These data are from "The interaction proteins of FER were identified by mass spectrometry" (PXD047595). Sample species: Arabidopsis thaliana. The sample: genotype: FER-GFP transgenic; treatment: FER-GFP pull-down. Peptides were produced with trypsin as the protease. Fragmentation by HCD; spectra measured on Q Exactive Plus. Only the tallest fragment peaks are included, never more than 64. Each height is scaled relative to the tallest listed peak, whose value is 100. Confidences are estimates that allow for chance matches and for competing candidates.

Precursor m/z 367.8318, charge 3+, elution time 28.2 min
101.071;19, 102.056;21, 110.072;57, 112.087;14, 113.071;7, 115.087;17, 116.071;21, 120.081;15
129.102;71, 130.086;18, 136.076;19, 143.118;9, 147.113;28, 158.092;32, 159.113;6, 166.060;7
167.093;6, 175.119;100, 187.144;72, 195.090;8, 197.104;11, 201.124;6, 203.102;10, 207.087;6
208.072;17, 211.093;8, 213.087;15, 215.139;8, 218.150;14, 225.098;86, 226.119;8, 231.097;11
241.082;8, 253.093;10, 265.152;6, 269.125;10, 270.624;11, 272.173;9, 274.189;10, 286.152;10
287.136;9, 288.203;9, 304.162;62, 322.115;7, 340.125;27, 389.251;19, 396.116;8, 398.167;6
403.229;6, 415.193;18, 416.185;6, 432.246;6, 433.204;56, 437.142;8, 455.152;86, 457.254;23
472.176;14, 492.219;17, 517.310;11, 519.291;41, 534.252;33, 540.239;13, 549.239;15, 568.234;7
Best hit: SHDDITEER, probability 99%
Chemical formula: C43H68N14O20; Precursor mass error: +0.1 ppm; Bond coverage: 7 of 8; Observed mass: 1100.474 Da; Residues whose order the peaks leave open: S1-H2
Annotation: {"immonium E": 102.056, "immonium H": 110.072, "immonium R-NH3": 112.087, "y1-NH3": 158.092, "y1": 175.119, "internal IT-CO": 187.144, "a2": 197.104, "internal TE-CO": 203.102, "b2-H2O": 207.087, "internal TE-H2O": 213.087, "internal IT": 215.139, "b2": 225.098, "internal TE": 231.097, "internal HD": 253.093, "y2-H2O": 286.152, "y2-NH3": 287.136, "y2": 304.162, "b3-H2O": 322.115, "b3": 340.125, "y3-H2O": 415.193, "y3": 433.204, "b4-H2O": 437.142, "b4": 455.152, "y4": 534.252, "a5": 540.239, "b5": 568.234}